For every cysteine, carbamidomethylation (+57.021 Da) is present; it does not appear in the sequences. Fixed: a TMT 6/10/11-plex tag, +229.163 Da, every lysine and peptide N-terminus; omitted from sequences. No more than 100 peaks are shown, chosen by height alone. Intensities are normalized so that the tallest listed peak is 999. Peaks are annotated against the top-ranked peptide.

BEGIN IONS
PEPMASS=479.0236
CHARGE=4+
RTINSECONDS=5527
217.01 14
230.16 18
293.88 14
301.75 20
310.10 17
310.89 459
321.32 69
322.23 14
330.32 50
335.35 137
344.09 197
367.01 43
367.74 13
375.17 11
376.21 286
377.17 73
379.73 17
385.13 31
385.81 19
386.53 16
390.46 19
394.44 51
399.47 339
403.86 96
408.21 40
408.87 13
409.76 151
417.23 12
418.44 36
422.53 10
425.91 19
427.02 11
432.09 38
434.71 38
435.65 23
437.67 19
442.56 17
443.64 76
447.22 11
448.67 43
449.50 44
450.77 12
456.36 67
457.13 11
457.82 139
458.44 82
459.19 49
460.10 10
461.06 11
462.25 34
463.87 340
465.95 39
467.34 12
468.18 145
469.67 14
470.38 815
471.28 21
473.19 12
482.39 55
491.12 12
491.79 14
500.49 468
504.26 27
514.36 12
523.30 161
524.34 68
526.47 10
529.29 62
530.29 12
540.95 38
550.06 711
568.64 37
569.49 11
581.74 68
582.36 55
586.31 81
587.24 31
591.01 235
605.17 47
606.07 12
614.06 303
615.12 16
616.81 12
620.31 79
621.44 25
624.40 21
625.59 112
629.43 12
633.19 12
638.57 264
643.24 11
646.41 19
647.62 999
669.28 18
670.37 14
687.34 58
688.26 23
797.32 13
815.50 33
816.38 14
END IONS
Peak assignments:
376.21 → y1 +K
523.30 → y2 +F
620.31 → y3 +P
310.89 → y3^2+
500.49 → y6^2+ +LE[Cation:Al]L
550.06 → y7^2+ +V
614.06 → y8^2+ +Q
529.29 → b3 +VAE
586.31 → b4 +G
687.34 → b5 +T
815.50 → b6 +Q
457.82 → b7^2+ +V
591.01 → b9^2+ +LE[Cation:Al]
647.62 → b10^2+ +L
399.47 → b6-H2O^2+
638.57 → b10-H2O^2+
377.17 → y1 isotope
524.34 → y2 isotope
530.29 → b3 isotope
587.24 → b4 isotope
621.44 → y3 isotope
688.26 → b5 isotope
816.38 → b6 isotope
Match: VAEGTQVLELPFK with an aluminium ion in place of three protons (+23.958 Da) (unlocalised)
Probability correct: 90%
Measured neutral mass: 1912.065 Da

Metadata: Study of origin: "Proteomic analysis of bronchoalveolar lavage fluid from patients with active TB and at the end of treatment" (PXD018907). Taxon: Homo sapiens. Proteolysis: trypsin. Note that the data were acquired on Orbitrap Fusion Lumos with CID fragmentation. MS2 resolution: low (0.5 m/z tolerance).